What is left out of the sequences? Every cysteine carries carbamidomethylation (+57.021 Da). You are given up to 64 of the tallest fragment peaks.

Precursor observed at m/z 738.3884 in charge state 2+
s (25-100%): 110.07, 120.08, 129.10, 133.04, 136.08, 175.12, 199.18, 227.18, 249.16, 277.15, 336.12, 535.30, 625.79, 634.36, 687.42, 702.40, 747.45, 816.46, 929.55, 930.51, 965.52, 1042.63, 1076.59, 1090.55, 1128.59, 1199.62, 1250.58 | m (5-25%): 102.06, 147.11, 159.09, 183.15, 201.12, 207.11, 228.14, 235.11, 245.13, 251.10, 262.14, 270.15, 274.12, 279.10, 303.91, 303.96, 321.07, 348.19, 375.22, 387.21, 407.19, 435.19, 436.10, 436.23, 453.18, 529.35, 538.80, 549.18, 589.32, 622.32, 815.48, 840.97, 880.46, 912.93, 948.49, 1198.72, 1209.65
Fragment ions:
ion	m/z
F immonium	120.08
Y immonium	136.08
W immonium	159.09
y1+	175.12
a2+	249.16
b2+	277.15
b3+	348.19
y3+	436.23
internal AYW(diox)	453.18
y4+	535.30
y5+	634.36
y6+	747.45
y7-NH3+	948.49
y7+	965.52
y8+	1128.59
y9+	1199.62
Match: LYAYW(diox)IVVNFR (strong, 90%)
Modifications: dioxidation on W5 | Formula: C73H102N16O17 | Theoretical neutral mass: 1474.7609 Da | Mass error: +0.9 ppm | Explained intensity: 34%

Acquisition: Sample organism: Mus musculus. The sample: genotype: wild type; health: healthy. The peptides result from digestion with trypsin. Run on Q Exactive HF-X, fragmented with HCD.